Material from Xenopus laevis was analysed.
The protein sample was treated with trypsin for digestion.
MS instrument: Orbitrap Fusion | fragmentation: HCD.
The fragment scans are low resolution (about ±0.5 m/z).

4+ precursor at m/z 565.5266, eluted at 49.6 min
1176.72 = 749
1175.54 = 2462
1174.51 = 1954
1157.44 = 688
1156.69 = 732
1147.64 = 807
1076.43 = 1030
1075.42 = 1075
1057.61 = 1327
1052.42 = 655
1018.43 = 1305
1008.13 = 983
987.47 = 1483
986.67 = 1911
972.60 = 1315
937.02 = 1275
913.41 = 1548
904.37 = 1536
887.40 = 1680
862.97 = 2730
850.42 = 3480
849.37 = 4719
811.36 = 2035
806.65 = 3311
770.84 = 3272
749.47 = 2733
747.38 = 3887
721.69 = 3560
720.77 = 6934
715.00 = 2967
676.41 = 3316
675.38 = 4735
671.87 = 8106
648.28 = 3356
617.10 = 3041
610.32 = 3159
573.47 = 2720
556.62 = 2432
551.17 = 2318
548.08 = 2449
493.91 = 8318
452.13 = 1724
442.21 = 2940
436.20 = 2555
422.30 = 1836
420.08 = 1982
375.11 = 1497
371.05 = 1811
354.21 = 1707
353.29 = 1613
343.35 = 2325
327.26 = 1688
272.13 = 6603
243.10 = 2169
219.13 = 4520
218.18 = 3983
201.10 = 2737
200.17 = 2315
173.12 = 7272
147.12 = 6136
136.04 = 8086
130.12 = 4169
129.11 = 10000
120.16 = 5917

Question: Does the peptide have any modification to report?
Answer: None.

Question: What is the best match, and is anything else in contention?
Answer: ENCIKSGSPASKGGSHAVECGLK
Match confidence: 95%

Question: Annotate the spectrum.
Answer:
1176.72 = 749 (none)
1175.54 = 2462 (none)
1174.51 = 1954 (none)
1157.44 = 688 (none)
1156.69 = 732 (none)
1147.64 = 807 (none)
1076.43 = 1030 (none)
1075.42 = 1075 (none)
1057.61 = 1327 (y11)
1052.42 = 655 (none)
1018.43 = 1305 (none)
1008.13 = 983 (none)
987.47 = 1483 (none)
986.67 = 1911 (none)
972.60 = 1315 (none)
937.02 = 1275 (none)
913.41 = 1548 (none)
904.37 = 1536 (none)
887.40 = 1680 (none)
862.97 = 2730 (none)
850.42 = 3480 (none)
849.37 = 4719 (none)
811.36 = 2035 (none)
806.65 = 3311 (b17²⁺)
770.84 = 3272 (b16²⁺)
749.47 = 2733 (none)
747.38 = 3887 (none)
721.69 = 3560 (none)
720.77 = 6934 (y15²⁺)
715.00 = 2967 (none)
676.41 = 3316 (none)
675.38 = 4735 (b6)
671.87 = 8106 (none)
648.28 = 3356 (y6)
617.10 = 3041 (none)
610.32 = 3159 (none)
573.47 = 2720 (none)
556.62 = 2432 (none)
551.17 = 2318 (none)
548.08 = 2449 (none)
493.91 = 8318 (none)
452.13 = 1724 (none)
442.21 = 2940 (b4-H2O)
436.20 = 2555 (none)
422.30 = 1836 (none)
420.08 = 1982 (y4)
375.11 = 1497 (none)
371.05 = 1811 (none)
354.21 = 1707 (none)
353.29 = 1613 (y11³⁺)
343.35 = 2325 (none)
327.26 = 1688 (none)
272.13 = 6603 (none)
243.10 = 2169 (y2-NH3)
219.13 = 4520 (none)
218.18 = 3983 (none)
201.10 = 2737 (none)
200.17 = 2315 (none)
173.12 = 7272 (none)
147.12 = 6136 (y1)
136.04 = 8086 (none)
130.12 = 4169 (none)
129.11 = 10000 (y1-H2O)
120.16 = 5917 (none)

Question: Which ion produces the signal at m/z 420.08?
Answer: The ion at m/z 420.08 is y4, corresponding to the last 4 residues (CGLK), charge 1+.

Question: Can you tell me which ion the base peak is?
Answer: The peak at m/z 129.11 is the ion y1-H2O, which here means the last residue (K), charge 1+ after loss of water.

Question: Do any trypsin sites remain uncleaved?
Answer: 2, after K5 and K12.

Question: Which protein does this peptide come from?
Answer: Oocyte zinc finger protein XlCOF7.1-like (LOC108703766, A0A8J0U3Y8), residues 127 to 149.